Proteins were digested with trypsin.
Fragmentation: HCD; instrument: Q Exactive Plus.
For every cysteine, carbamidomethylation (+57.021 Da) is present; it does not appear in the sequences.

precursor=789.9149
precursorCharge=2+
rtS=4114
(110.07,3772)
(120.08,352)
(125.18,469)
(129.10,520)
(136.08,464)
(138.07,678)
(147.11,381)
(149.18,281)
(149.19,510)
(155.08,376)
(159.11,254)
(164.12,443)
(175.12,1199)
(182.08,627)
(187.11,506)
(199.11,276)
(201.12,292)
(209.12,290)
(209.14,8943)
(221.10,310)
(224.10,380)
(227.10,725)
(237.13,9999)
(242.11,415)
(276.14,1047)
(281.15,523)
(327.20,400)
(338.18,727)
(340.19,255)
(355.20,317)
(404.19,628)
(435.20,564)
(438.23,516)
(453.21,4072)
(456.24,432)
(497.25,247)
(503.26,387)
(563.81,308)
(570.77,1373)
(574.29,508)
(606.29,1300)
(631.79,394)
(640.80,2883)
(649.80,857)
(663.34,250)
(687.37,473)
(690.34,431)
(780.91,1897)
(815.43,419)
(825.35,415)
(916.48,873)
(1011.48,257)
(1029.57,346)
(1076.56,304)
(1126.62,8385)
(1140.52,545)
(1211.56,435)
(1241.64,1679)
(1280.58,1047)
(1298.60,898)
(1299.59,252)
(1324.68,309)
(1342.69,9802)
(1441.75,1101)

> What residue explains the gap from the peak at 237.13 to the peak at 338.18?
Measured gap 101.05 versus residue mass 101.05: a match to threonine (T).

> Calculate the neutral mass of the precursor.
Taking the proton mass 1.00728 off the m/z and then multiplying by 2 gives 1577.815 Da.

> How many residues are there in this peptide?
15 residues.

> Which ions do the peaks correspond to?
175.12 y1, 404.19 y4, 503.26 y5, 574.29 y6, 687.37 y7, 815.43 y8, 916.48 y9, 1029.57 y10, 1126.62 y11, 563.81 y11++, 1241.64 y12, 1342.69 y13, 1441.75 y14, 237.13 b2, 338.18 b3, 453.21 b4, 663.34 b6, 1076.56 b10, 1324.68 y13-H2O, 435.20 b4-H2O, 209.14 a2, 780.91 prec-H2O++, 201.12 VT internal, 110.07 immonium H

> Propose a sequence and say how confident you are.
HVTDPITQLAVGGDR (very high)

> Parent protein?
BTB domain-containing protein (AXG93_3005s1200, A0A176WM81), residues 445 to 459; number of other genes with the same peptide: 1.

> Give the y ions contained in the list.
y1, y4, y5, y6, y7, y8, y9, y10, y11, y12, y13 and y14.